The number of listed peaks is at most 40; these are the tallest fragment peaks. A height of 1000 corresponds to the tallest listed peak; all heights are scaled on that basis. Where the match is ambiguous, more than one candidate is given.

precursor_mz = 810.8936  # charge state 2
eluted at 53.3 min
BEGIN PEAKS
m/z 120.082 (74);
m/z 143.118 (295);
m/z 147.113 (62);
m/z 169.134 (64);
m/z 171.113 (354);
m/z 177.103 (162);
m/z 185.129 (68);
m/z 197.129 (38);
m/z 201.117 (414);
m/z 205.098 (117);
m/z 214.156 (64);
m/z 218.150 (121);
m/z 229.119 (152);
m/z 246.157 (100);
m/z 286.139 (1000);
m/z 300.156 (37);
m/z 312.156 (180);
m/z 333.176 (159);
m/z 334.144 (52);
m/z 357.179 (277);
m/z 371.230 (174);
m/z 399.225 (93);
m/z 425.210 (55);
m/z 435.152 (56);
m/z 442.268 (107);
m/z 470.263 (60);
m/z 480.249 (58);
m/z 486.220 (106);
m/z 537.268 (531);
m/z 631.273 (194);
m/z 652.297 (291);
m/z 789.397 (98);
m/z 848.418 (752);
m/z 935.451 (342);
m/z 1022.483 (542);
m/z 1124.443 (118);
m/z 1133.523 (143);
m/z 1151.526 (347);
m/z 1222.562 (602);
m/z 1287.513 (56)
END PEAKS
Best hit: GLDIAESSPVDGFDAK
Estimated probability: 99%
Modifications: none | Theoretical neutral mass: 1619.7679 Da | Share of listed intensity explained: 84% | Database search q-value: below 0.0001 | Organism: Brucella abortus
Peak annotations: 147.113 = y1 +K | 218.150 = y2 +A | 333.176 = y3 +D | 480.249 = y4 +F | 537.268 = y5 +G | 652.297 = y6 +D | 848.418 = y8 +PV | 935.451 = y9 +S | 1022.483 = y10 +S | 1151.526 = y11 +E | 1222.562 = y12 +A | 171.113 = b2 +GL | 286.139 = b3 +D | 399.225 = b4 +I | 470.263 = b5 +A | 1133.523 = y11-H2O | 143.118 = a2 | 371.230 = a4 | 442.268 = a5 | 169.134 = int. PV-CO | 177.103 = int. GF-CO | 185.129 = int. IA | 197.129 = int. PV | 205.098 = int. GF | 229.119 = int. LD | 300.156 = int. DIA | 312.156 = int. PVD | 435.152 = int. DGFD | 631.273 = int. PVDGFD | 120.082 = Imm-F

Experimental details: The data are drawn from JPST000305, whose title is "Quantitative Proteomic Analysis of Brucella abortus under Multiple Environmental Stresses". Sampled organism(s): Brucella abortus. Experimental condition: strain: 104-M; material: cells. The peptides result from digestion with trypsin. Data acquired on Q Exactive.